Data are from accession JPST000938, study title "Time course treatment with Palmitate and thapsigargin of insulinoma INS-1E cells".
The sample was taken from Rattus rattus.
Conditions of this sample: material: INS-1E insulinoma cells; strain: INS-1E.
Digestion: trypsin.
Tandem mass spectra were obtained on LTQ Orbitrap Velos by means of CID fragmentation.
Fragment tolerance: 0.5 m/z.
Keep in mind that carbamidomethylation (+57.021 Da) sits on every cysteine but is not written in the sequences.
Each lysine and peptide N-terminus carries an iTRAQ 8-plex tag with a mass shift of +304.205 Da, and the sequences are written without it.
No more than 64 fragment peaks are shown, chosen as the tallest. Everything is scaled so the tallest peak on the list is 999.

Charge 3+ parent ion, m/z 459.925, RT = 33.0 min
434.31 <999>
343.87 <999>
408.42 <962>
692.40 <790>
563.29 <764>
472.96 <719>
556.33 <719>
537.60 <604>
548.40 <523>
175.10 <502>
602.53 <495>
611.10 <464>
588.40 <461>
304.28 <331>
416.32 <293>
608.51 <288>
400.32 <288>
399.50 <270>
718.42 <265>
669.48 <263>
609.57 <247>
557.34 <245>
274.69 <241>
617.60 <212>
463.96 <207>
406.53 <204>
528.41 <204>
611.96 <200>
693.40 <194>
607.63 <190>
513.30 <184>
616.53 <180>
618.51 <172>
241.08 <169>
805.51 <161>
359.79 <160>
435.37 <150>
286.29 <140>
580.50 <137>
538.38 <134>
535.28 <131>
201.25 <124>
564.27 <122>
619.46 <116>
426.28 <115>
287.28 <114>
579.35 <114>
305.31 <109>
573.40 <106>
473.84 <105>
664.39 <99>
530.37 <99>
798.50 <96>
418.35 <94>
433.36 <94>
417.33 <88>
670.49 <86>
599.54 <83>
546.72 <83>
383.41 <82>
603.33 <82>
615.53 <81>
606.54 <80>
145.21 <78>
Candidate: EEELLRER
Conf.: likely
Not ruled out: EEEIIRER (long shot)
The sequence fits with Ile and with Leu.
Precursor neutral mass: 1376.753 Da
Fragment assignments for the first candidate: y1 175.10 | y2 304.28 | y4 573.40 | y5(2+) 343.87 | y6(2+) 408.42 | y7(2+) 472.96 | b1 434.31 | b2 563.29 | b3 692.40 | b4 805.51 | b7(2+) 602.53 | a2 535.28 | a3 664.39 | b1 13C 435.37 | b2 13C 564.27 | b3 13C 693.40